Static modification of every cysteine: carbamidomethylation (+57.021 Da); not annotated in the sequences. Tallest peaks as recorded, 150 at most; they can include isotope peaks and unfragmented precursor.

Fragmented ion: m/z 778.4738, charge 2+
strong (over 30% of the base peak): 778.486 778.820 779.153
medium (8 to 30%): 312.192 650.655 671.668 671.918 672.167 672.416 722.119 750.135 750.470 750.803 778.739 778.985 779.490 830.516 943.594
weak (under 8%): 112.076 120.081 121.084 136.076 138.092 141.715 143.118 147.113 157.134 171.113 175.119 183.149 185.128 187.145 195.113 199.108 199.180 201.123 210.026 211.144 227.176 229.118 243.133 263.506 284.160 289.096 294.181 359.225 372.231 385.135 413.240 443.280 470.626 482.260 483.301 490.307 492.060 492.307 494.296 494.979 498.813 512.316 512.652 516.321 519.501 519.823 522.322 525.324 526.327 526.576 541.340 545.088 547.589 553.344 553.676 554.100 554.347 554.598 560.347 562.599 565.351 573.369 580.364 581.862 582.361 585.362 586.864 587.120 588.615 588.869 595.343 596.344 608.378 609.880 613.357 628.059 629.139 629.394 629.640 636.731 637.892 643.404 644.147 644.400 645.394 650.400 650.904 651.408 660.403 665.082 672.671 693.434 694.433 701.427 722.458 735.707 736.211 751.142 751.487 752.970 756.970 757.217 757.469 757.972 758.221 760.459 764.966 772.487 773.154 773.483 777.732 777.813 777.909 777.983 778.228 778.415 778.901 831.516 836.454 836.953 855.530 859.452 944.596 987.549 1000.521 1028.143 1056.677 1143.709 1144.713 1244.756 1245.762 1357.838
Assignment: TPLTSIIGLSATLLR
ID confidence: 99%
Precursor mass error: -0.9 ppm
Bond coverage: 9 of 14
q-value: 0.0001
Protein's organism: Synechocystis sp.
Observed mass: 1554.933 Da
Order taken from the database: T1-P2, G8-L9, A11-L14
Peak assignments: 171.113 = a2, 175.119 = y1, 199.108 = b2, 294.181 = b3-H2O, 312.192 = b3, 413.240 = b4, 482.260 = b5-H2O, 573.369 = y5, 585.362 = a6, 595.343 = b6-H2O, 596.344 = b6-H2O iso1, 613.357 = b6, 660.403 = y6, 830.516 = y8, 831.516 = y8 iso1, 943.594 = y9, 944.596 = y9 iso1, 1056.677 = y10, 1143.709 = y11, 1144.713 = y11 iso1, 1244.756 = y12, 1245.762 = y12 iso1, 1357.838 = y13

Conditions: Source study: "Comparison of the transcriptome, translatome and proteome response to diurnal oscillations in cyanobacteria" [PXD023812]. The origin of the sample is Synechocystis sp. PCC 6803 substr. GT-I. Sample conditions: strain: PCC 6803 substrain GT-I; material: cells; medium: BG-11; setting: turbidostat photobioreactor, artificial day-night light regime, 7% CO2. Proteins were cut into peptides with trypsin. The fragmentation method was HCD, and the measurements were made on Q Exactive HF.